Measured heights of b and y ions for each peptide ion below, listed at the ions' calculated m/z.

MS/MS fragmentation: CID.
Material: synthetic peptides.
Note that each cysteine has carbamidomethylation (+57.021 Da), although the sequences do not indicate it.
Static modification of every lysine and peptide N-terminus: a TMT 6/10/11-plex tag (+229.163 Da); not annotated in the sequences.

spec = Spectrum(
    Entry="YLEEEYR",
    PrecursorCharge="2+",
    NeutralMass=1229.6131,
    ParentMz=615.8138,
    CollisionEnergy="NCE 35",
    masses=[175.119,298.637,338.182,393.234,467.225,506.318,596.267,635.360,725.310,764.403,838.394,893.445,1056.509],
    heights=[2,2,80,10,13,10,17,25,5,31,11,100,12],
    ann=["y1","y4++","y2","b1","y3","b2","y4","b3","y5","b4","y6","b5","b6"]
)

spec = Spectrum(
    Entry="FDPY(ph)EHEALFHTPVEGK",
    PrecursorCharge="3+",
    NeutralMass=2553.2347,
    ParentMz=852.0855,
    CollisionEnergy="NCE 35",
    masses=[331.208,376.276,377.239,379.734,430.258,433.297,492.266,498.787,549.728,562.340,572.322,589.318,614.250,628.864,649.768,661.408,664.382,706.310,728.904,758.461,779.844,797.433,832.348,859.509,861.954,898.898,947.424,961.391,983.469,996.568,1031.995,1061.480,1089.509,1098.449,1143.636,1227.492,1256.720,1298.529,1327.757,1411.613,1558.682],
    heights=[1,8,9,1,2,13,88,4,2,8,2,2,8,2,26,4,8,34,5,100,12,9,12,15,3,5,1,6,21,14,82,6,6,4,8,6,2,3,2,4,5],
    ann=["y4++","y1","b1","y5++","y6++","y2","b2","y7++","b6++","y3","y8++","b3","b7++","y9++","b8++","y4","y10++","b9++","y11++","y5","b10++","y12++","b4","y6","y13++","b12++","b13++","b5","y14++","y7","y15++","b15++","y16++","b6","y8","b7","y9","b8","y10","b9","b10"]
)

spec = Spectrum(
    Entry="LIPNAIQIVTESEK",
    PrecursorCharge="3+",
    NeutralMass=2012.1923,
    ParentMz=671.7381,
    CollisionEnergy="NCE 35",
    masses=[296.679,343.254,376.276,411.724,456.338,461.258,505.318,517.800,553.391,581.829,592.350,638.372,721.393,738.471,779.438,822.441,851.555,921.509,979.614,1034.593,1092.698,1162.652,1191.766],
    heights=[2,5,100,4,15,5,62,4,4,5,93,89,33,16,4,55,18,16,20,4,11,2,13],
    ann=["y3++","b1","y1","y5++","b2","y6++","y2","y7++","b3","y8++","y3","y9++","y4","b5","y12++","y5","b6","y6","b7","y7","b8","y8","b9"]
)

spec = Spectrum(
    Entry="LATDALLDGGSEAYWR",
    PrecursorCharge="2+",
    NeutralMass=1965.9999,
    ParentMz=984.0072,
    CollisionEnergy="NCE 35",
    masses=[343.254,361.198,414.291,515.339,524.262,595.299,630.366,701.403,724.341,811.373,814.487,868.395,925.416,927.571,1040.443,1042.598,1099.620,1153.527,1156.641,1243.673,1266.611,1337.648,1372.716,1443.753,1452.675,1553.723,1606.816,1624.760,1792.896],
    heights=[10,1,5,5,2,12,52,17,2,3,21,5,100,17,13,66,2,13,3,3,9,43,6,5,8,9,5,8,4],
    ann=["b1","y2","b2","b3","y3","y4","b4","b5","y5","y6","b6","y7","y8","b7","y9","b8","b9","y10","b10","b11","y11","y12","b12","b13","y13","y14","b14","y15","b15"]
)

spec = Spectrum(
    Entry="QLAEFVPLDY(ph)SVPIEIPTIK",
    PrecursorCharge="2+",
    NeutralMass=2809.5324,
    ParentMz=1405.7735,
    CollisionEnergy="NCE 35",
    masses=[471.313,489.360,542.350,590.407,663.416,671.393,687.460,784.931,800.544,818.461,842.444,917.529,929.587,947.512,1014.582,1042.671,1070.581,1127.666,1135.102,1139.724,1170.621,1227.163,1238.792,1242.693,1325.824,1485.723,1568.854,1572.755,1671.823,1683.881,1796.965,1881.960,1894.018,1993.086],
    heights=[8,6,7,9,1,37,88,1,19,58,7,100,17,8,7,4,3,5,3,82,4,9,9,36,11,4,9,4,27,3,14,4,26,4],
    ann=["b2","y2","b3","y3","y10++","b4","y4","y11++","y5","b5","y12++","b6","y6","y14++","b7","y7","y16++","b8","y17++","y8","y18++","y19++","y9","b9","y10","b10","y11","b11","b12","y12","y13","b14","y14","y15"]
)

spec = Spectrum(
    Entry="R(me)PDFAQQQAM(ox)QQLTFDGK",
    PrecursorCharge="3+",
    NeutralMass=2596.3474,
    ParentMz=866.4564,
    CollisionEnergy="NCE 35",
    masses=[306.687,376.276,400.287,433.297,479.769,543.798,548.324,583.324,607.828,612.367,643.346,695.393,716.864,759.435,780.893,796.440,820.419,830.472,844.922,901.464,909.524,919.967,951.988,958.531,993.501,1025.522,1037.583,1051.015,1083.036,1086.589,1099.541,1111.547,1165.641,1214.648,1285.685,1312.677,1383.714,1432.720],
    heights=[4,2,2,21,1,2,11,1,7,10,8,15,4,2,10,26,1,4,100,24,14,5,14,4,4,4,4,8,21,4,3,1,3,4,4,2,1,2],
    ann=["b3++","y1","b1","y2","b6++","b7++","y3","y8++","b8++","b3","b9++","y4","b10++","b4","b11++","y5","y12++","b5","b12++","b13++","y6","y14++","b14++","b6","y15++","b15++","y7","y16++","b16++","b7","y17++","b17++","y8","b8","b9","y9","y10","b10"]
)

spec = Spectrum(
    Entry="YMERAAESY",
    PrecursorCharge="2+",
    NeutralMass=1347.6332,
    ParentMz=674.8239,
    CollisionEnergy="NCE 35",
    masses=[269.113,393.234,405.212,440.731,476.250,524.274,540.230,540.771,584.287,653.317,696.331,809.418,825.374,951.492,956.414,1080.535],
    heights=[9,13,23,6,15,11,4,100,40,28,23,4,8,2,26,6],
    ann=["y2","b1","b4++","b5++","b6++","b2","y5","b7++","b8++","b3","y6","b4","y7","b6","y8","b7"]
)

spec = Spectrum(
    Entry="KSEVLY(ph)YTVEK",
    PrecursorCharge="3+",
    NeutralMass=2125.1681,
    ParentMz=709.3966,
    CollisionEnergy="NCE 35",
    masses=[294.218,302.697,337.734,376.276,402.255,451.789,505.318,508.331,587.428,604.387,612.809,629.846,662.344,674.460,705.434,711.378,761.902,803.503,811.436,868.498,875.957,902.571,1015.655,1111.527,1224.611,1258.685,1323.680,1421.748,1539.755],
    heights=[5,3,7,50,96,82,91,67,7,61,2,100,8,5,2,5,22,16,15,58,44,11,8,21,27,4,11,1,2],
    ann=["b1++","y3++","b2++","y1","b3++","b4++","y2","b5++","b1","y3","y7++","b6++","y8++","b2","y4","b7++","b8++","b3","b9++","y5","b10++","b4","b5","y6","y7","b6","y8","b7","y10"]
)

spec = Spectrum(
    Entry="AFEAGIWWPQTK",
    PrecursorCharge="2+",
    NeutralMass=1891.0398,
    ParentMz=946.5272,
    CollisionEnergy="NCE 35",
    masses=[301.207,376.276,448.276,477.323,577.318,605.382,648.355,702.435,705.377,818.461,888.514,1004.540,1074.593,1187.677,1190.620,1244.699,1315.736,1415.731,1444.779,1516.779,1591.847],
    heights=[4,5,6,9,18,3,13,100,32,52,39,49,40,5,40,15,13,2,4,2,5],
    ann=["b1","y1","b2","y2","b3","y3","b4","y4","b5","b6","y5","b7","y6","y7","b8","y8","y9","b10","y10","b11","y11"]
)

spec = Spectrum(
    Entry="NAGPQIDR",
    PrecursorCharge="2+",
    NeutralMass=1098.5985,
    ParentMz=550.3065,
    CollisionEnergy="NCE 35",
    masses=[175.119,290.146,343.185,344.213,403.230,415.250,472.272,531.289,569.324,628.341,685.363,697.383,756.400,810.467,925.494],
    heights=[31,2,2,19,3,18,29,6,1,9,21,30,21,17,100],
    ann=["y1","y2","y6++","b1","y3","b2","b3","y4","b4","y5","y6","b5","y7","b6","b7"]
)